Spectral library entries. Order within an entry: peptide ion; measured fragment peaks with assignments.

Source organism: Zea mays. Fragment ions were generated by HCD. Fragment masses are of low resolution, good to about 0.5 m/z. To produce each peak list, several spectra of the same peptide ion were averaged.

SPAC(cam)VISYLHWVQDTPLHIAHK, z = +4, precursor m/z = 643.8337
129.4	41,
135.9	44 <immonium Y>,
147.2	31 <y_1>,
157.1	85 <a_2>,
185.1	88 <b_2>,
215.1	28,
232.1	100,
256.2	41 <b_3>,
260.1	36,
266.1	29 <y_2-18>,
329.2	30,
331.2	28,
355.2	49 <y_3>,
408.4	45 <y_7^2>,
449.9	43,
459.0	64 <y_8^2>,
468.4	34 <y_4>,
515.2	29 <b_5>,
572.1	42,
605.4	63 <y_5>,
614.4	29 <y_15-18^3 or y_15-17^3>,
617.7	55,
622.4	46,
630.1	34 <y_11^2>,
639.9	30,
687.4	62,
718.5	46 <y_6>,
719.5	30,
720.4	32,
791.6	51 <y_13^2>,
815.6	67 <y_7>,
816.6	33 <y_7 iso1>,
899.6	29 <y_8-17>,
916.6	32 <y_8>,
973.2	60 <y_16^2>,
1020.9	32,
1029.8	77 <y_17^2>,
1030.9	39,
1079.3	33 <y_18^2>,
1142.7	37
Est. probability: 0.99

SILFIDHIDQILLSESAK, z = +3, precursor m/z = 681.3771
128.1	9,
129.1	15 <y_1-18>,
130.0	8,
147.1	9 <y_1>,
173.1	100 <a_2>,
199.2	30,
201.1	32 <b_2>,
227.3	11,
233.1	13,
253.1	8,
261.1	12 <y_5^2>,
305.2	13 <y_3>,
314.2	11 <b_3>,
366.3	12,
384.5	9,
521.3	37 <y_5>,
594.6	9,
598.4	9,
623.5	9,
626.4	18,
634.4	34 <y_6>,
677.5	15 <y_12^2>,
704.7	8 <b_12^2>,
735.1	11 <y_13^2>,
747.5	37 <y_7>,
755.5	10,
792.1	10,
817.5	10,
860.6	10 <y_8>,
865.2	28 <y_15^2>,
869.5	21 <b_15^2>,
882.7	9,
921.8	49 <y_16^2>,
945.6	9,
982.5	21,
988.6	9 <y_9>,
1103.7	27 <y_10>,
1182.7	25 <b_10>,
1183.8	8 <b_10 iso1>,
1216.7	15 <y_11>
Est. probability: 0.99